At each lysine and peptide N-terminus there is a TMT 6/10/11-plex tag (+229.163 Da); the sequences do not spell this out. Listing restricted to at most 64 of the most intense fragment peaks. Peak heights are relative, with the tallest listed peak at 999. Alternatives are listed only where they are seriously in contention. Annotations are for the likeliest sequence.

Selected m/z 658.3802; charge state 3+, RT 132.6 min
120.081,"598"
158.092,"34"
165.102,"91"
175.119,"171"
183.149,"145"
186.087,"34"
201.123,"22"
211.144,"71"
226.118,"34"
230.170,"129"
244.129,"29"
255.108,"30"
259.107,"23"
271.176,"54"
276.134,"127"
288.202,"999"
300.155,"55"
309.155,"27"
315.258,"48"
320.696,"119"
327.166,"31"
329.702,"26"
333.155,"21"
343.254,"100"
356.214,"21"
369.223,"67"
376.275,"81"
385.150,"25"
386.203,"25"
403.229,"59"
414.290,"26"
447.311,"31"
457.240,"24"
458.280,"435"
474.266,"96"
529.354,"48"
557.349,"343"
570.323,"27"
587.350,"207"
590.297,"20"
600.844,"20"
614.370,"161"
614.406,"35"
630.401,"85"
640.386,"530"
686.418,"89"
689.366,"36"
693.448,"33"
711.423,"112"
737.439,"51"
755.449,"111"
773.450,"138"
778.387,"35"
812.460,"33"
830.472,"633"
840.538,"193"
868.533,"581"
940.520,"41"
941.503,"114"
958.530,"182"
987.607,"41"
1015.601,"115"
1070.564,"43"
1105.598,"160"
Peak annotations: 175.12 y1+ | 288.20 y2+ | 403.23 y3+ | 474.27 y4+ | 587.35 y5+ | 686.42 y6+ | 773.45 y7+ | 830.47 y8+ | 958.53 y9+ | 1105.60 y10+ | 343.25 b1+ | 458.28 b2+ | 557.35 b3+ | 755.45 b5+ | 868.53 b6+ | 1015.60 b7+ | 158.09 y1-NH3+ | 271.18 y2-NH3+ | 386.20 y3-NH3+ | 457.24 y4-NH3+ | 570.32 y5-NH3+ | 812.46 y8-H2O+ | 940.52 y9-H2O+ | 941.50 y9-NH3+ | 600.84 y11-H2O++ | 640.39 b4-H2O+ | 737.44 b5-H2O+ | 315.26 a1+ | 529.35 a3+ | 840.54 a6+ | 987.61 a7+ | 183.15 internal-PI-CO | 186.09 internal-QG | 201.12 internal-VT | 211.14 internal-PI | 226.12 internal-GSV-H2O | 244.13 internal-GSV | 276.13 internal-FQ | 300.16 internal-LAD | 333.16 internal-FQG | 120.08 F immonium | 230.17 cleaved tag
Proposed sequence: IDVTPIFQGSVLADIR, 99%
Modified residues: only the fixed ones
Chemical formula: C87[13C]4H150N21[15N]O26
Mass error: -0.4 ppm
Share of listed intensity explained: 86%
Backbone bonds with an ion: 14 of 15
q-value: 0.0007
Organism: Drosophila melanogaster
Precursor neutral mass: 1972.119 Da

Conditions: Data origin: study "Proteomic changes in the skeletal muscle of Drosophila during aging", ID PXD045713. The sample analysed here came from Drosophila melanogaster. Recorded for this sample: run type: fraction series; strain: w1118; material: thorax (skeletal muscle), male; mixed conditions: age 1 week and 8 weeks; fraction: 7. Digestion enzyme: trypsin. Fragment spectra were generated by HCD and measured on Orbitrap Fusion.